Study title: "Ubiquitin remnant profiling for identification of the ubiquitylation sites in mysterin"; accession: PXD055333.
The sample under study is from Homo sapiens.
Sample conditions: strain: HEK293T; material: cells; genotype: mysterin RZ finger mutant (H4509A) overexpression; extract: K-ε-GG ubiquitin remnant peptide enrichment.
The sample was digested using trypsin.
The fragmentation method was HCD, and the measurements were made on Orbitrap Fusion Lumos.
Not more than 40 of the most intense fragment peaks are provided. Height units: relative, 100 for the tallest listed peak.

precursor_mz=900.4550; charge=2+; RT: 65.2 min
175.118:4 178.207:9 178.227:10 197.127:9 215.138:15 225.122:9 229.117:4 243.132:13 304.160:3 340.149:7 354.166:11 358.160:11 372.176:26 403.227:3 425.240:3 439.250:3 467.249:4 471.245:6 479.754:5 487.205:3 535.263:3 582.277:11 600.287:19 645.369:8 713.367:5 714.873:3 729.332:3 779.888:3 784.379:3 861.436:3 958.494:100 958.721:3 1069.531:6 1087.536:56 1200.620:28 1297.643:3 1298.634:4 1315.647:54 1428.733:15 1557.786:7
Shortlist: {"EIEIDIEPTDK[GG]VER": "99%"}
PTMs: a diglycine remnant of ubiquitin on K11
Chemical formula: C76H126N20O30
Monoisotopic mass: 1798.8949 Da
Mass error: +0.3 ppm
Share of listed intensity explained: 91%
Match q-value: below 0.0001
Organism: Homo sapiens
Neutral mass: 1798.895 Da
Order taken from the database: E1-I2, T9-D10
What each peak is: 175.12 y1 | 215.14 a2 | 225.12 b2-H2O | 229.12 internal-ID | 243.13 b2 | 304.16 y2 | 340.15 internal-EID-H2O | 354.17 b3-H2O | 358.16 internal-EID | 372.18 b3 | 403.23 y3 | 467.25 b4-H2O | 471.25 y7-NH3++ | 479.75 y7++ | 535.26 y8-H2O++ | 582.28 b5-H2O | 600.29 b5 | 645.37 y4 | 713.37 b6 | 714.87 y11++ | 784.38 internal-PTDK[GG]VE | 861.44 y6 | 958.49 y7 | 1069.53 y8-H2O | 1087.54 y8 | 1200.62 y9 | 1297.64 y10-H2O | 1298.63 y10-NH3 | 1315.65 y10 | 1428.73 y11 | 1557.79 y12